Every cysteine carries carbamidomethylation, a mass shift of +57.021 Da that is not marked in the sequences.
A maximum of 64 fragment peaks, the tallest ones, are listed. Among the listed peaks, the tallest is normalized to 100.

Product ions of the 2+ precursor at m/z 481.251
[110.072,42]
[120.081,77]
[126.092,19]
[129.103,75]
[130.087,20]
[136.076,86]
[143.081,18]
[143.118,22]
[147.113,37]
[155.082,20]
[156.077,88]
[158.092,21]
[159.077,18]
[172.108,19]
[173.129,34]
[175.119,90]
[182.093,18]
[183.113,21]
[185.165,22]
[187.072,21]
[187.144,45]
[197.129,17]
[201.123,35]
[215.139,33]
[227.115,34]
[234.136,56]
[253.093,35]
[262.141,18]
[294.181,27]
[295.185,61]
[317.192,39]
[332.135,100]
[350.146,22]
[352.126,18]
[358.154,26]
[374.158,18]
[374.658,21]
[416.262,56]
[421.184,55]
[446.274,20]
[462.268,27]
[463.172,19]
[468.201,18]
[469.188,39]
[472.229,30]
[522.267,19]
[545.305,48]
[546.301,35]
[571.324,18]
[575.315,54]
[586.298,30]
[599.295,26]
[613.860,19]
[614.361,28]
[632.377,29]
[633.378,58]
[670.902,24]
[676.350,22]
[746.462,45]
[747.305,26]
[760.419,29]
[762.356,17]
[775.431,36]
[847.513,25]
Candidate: GESIESLAR 90%
Mods: none
Molecular formula: C39H68N12O16
Monoisotopic mass: 960.4876 Da
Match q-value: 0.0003
Observed mass: 960.487 Da
Peak assignments: 158.092 [y1-17], 159.077 [a2], 175.119 [y1], 187.072 [b2], 446.274 [y4], 575.315 [y5], 775.431 [y7]

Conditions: Sample origin: Moorella thermoacetica ATCC 39073. Proteins extracted with 1% SDS and 8 M urea, sonicated, trypsin digested, C18 spin column cleanup; EASY-nano-LC 1200 coupled to Orbitrap Fusion Lumos, DDA, label-free. Sample conditions: strain: ATCC 39073. The protease here was trypsin. Spectra were recorded on Orbitrap Fusion Lumos using HCD fragmentation.